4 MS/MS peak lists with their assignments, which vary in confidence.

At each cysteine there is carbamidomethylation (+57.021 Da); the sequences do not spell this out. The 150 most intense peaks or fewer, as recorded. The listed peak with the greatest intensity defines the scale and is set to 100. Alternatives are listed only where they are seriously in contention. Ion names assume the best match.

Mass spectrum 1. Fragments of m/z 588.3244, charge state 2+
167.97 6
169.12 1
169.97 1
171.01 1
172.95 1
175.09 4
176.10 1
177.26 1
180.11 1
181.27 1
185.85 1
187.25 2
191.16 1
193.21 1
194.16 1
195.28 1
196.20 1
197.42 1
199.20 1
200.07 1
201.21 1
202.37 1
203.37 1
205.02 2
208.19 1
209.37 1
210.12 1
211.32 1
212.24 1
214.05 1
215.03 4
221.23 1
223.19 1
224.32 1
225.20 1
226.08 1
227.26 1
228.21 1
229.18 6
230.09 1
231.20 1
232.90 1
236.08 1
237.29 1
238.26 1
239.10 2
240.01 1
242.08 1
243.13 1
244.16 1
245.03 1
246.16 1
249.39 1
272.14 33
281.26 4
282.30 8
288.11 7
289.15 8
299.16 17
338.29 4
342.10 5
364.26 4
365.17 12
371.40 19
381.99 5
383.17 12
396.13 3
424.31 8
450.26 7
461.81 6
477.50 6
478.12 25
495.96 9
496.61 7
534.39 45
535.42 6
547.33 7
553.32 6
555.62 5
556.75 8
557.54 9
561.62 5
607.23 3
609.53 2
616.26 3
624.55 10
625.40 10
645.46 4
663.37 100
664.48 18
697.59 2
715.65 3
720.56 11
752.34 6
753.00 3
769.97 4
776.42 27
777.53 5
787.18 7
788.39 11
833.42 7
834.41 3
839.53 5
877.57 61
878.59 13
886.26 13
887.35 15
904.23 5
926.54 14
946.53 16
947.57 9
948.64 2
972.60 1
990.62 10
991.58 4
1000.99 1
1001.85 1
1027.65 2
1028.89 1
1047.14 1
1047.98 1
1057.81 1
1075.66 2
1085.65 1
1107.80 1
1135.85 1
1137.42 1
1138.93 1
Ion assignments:
y1	175.09
y2	272.14
y3	371.40
y4	534.39
y5	663.37
y6	776.42
y7	877.57
y8	990.62
y8(2+)	495.96
b3	299.16
b3-H2O	281.26
b3-NH3	282.30
b4-NH3	383.17
b7-NH3	788.39
y4 iso1	535.42
y5 iso1	664.48
y7 iso1	878.59
y8 iso1	991.58
Interpretation: QGITIQ(deam)YVPR (confidence 0.99)
Modified residues: deamidation on Q6; Chemical formula: C53H86N14O16; Backbone bonds with an ion: 8 of 9; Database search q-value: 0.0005; Residues the ladder does not order: Q1-G2

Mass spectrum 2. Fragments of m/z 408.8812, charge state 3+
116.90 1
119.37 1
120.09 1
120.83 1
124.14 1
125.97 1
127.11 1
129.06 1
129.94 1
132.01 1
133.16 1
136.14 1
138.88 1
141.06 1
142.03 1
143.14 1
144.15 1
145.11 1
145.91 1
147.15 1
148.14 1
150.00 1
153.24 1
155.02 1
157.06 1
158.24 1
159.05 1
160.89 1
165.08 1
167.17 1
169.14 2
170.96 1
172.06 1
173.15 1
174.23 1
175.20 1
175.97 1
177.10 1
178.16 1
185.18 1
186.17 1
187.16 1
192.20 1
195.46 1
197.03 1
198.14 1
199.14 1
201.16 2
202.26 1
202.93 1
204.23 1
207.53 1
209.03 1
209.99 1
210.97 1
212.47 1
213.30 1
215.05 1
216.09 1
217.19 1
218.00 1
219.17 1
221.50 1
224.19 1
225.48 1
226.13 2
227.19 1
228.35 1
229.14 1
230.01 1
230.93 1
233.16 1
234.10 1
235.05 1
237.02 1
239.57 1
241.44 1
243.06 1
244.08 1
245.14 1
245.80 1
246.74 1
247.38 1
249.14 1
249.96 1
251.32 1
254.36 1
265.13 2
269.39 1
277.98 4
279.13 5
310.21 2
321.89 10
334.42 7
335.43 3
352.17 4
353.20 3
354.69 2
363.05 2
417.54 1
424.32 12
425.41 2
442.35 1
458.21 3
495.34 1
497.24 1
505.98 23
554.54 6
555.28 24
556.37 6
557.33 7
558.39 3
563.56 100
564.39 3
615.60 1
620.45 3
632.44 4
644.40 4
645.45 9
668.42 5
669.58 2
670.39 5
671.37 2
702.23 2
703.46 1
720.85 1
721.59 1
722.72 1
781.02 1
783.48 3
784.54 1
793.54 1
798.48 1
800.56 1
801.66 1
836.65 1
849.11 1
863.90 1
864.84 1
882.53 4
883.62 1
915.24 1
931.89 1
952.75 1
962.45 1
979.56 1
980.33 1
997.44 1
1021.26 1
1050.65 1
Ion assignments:
y2	310.21
y3	424.32
y4	555.28
y5	668.42
y7	882.53
y8(2+)	505.98
y9(2+)	563.56
b5	557.33
b5(2+)	279.13
b6	670.39
b8(2+)	458.21
y9-H2O(2+)	554.54
y3 iso1	425.41
y4 iso1	556.37
b5 iso1	558.39
y5 iso1	669.58
b6 iso1	671.37
y7 iso1	883.62
Interpretation: VDKVN(deam)IMNYK (confidence 0.99)
Modified residues: deamidation on N5; Chemical formula: C54H89N13O17S; Backbone bonds with an ion: 7 of 9; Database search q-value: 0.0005; Residues the ladder does not order: V4-N5, Y9-K10

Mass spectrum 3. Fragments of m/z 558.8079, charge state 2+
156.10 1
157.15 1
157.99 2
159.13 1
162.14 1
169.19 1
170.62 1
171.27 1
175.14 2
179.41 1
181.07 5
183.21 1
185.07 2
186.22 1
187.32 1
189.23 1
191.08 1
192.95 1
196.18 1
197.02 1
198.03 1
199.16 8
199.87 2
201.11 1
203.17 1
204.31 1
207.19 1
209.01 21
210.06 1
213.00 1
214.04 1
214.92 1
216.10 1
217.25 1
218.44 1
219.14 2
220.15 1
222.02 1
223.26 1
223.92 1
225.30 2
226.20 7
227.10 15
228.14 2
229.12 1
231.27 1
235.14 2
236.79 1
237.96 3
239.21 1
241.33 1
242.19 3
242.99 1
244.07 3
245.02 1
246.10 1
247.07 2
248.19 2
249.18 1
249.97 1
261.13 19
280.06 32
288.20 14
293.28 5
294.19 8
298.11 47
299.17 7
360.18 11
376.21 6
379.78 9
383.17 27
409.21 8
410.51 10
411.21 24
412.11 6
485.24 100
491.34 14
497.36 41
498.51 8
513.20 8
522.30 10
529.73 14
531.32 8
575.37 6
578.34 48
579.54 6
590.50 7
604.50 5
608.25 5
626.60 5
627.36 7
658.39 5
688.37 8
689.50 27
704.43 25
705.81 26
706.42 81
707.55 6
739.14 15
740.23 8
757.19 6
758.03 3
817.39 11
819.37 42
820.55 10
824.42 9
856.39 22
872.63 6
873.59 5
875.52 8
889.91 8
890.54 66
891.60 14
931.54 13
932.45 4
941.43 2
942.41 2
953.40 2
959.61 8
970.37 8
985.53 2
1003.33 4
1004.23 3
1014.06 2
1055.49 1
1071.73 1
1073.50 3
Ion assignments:
y2	261.13
y3	360.18
y4	491.34
y5	578.34
y6	706.42
y7	819.37
y8	890.54
b2	227.10
b3	298.11
b4	411.21
b8	856.39
b9	970.37
y2-NH3	244.07
y6-H2O	688.37
b2-H2O	209.01
b3-H2O	280.06
b5-NH3	522.30
b6-H2O	608.25
b9-NH3	953.40
a2	199.16
a4	383.17
b4 iso1	412.11
y5 iso1	579.54
y6 iso1	707.55
y7 iso1	820.55
y8 iso1	891.60
Interpretation: (+26)-LSAIQSMVNK (confidence 0.65)

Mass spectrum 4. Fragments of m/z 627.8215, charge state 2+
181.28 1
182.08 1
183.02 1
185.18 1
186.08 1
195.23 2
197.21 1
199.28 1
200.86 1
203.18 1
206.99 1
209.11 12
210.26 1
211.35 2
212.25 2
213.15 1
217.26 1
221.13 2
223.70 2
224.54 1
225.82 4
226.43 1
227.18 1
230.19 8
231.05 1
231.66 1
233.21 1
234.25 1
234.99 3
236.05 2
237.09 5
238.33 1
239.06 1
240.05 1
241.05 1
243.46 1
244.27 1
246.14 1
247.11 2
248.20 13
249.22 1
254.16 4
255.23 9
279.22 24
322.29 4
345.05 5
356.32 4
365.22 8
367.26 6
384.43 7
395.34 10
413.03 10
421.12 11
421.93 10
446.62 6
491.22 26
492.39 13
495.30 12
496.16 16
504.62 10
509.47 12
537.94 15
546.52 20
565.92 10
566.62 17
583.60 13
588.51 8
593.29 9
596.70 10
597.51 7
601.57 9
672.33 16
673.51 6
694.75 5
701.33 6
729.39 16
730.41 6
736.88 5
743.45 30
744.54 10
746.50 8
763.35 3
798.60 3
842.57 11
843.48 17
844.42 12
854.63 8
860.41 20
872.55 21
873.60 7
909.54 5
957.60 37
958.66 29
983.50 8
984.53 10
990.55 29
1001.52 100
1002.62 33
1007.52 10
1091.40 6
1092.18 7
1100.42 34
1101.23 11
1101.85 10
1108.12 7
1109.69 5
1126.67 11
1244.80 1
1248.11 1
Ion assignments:
y2	248.20
y3	395.34
y4	509.47
y5	672.33
y6	743.45
y7	872.55
y8	1001.52
y9	1100.42
b2	254.16
b6	746.50
b7	860.41
b8	1007.52
y2-H2O	230.19
y7-H2O	854.63
y8-H2O	983.50
y8-NH3	984.53
b2-NH3	237.09
b3-H2O	365.22
b4-NH3	495.30
b6-NH3	729.39
b7-H2O	842.57
b7-NH3	843.48
b8-NH3	990.55
y5 iso1	673.51
b6-NH3 iso1	730.41
y6 iso1	744.54
y7 iso1	873.60
y8 iso1	1002.62
y9 iso1	1101.23
Interpretation: (+26)-KVEEAYNFTK (confidence 0.90)
Modified residues: an acetaldehyde adduct on the N-terminus; Backbone bonds with an ion: 8 of 9; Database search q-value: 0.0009; Residues the ladder does not order: T9-K10

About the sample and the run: The sample was taken from Bacillus subtilis subsp. subtilis str. 168. Experimental condition: strain: 168; material: cells; medium: LB; extract: anti-FLAG affinity pull-down, in-gel tryptic digest. Enzyme: trypsin. The data come from Q Exactive Plus. The fragment scans are low resolution (about ±0.5 m/z).